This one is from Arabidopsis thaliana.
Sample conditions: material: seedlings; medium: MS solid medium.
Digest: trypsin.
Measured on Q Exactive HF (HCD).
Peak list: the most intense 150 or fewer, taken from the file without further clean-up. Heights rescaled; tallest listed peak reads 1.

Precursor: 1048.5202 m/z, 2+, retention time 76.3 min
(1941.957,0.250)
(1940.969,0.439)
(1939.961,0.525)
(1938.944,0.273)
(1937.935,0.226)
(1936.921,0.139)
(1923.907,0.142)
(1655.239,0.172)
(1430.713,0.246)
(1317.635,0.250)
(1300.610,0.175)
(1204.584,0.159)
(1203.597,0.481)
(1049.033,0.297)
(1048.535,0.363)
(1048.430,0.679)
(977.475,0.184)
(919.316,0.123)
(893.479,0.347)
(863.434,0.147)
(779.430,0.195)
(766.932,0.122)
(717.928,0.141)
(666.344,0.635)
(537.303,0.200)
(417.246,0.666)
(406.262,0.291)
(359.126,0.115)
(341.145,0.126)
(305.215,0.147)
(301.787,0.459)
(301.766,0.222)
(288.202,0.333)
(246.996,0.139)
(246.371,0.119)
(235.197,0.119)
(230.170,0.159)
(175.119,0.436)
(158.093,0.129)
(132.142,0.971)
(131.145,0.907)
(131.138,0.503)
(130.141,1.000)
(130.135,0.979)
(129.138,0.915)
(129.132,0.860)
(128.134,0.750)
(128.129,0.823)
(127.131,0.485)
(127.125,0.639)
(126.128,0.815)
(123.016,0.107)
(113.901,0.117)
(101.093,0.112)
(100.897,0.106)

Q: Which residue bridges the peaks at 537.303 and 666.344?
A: The match is glutamate (E): gap 129.041, residue mass 129.043.

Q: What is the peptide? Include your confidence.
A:
1. (+304.21)-TMEINPENSIMDELR (confidence 0.99)

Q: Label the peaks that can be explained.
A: 126.128 is tag reporter, 127.125 is tag reporter, 127.131 is tag reporter, 128.129 is tag reporter, 128.134 is tag reporter, 129.132 is tag reporter, 129.138 is tag reporter, 130.135 is tag reporter, 130.141 is tag reporter, 131.138 is tag reporter, 131.145 is tag reporter, 132.142 is tag reporter, 158.093 is y1-NH3, 175.119 is y1, 288.202 is y2, 305.215 is tag ion, 341.145 is internal NPE, 406.262 is b1, 417.246 is y3, 537.303 is b2, 666.344 is b3, 779.430 is b4, 863.434 is y7, 893.479 is b5, 977.475 is y8, 1430.713 is y12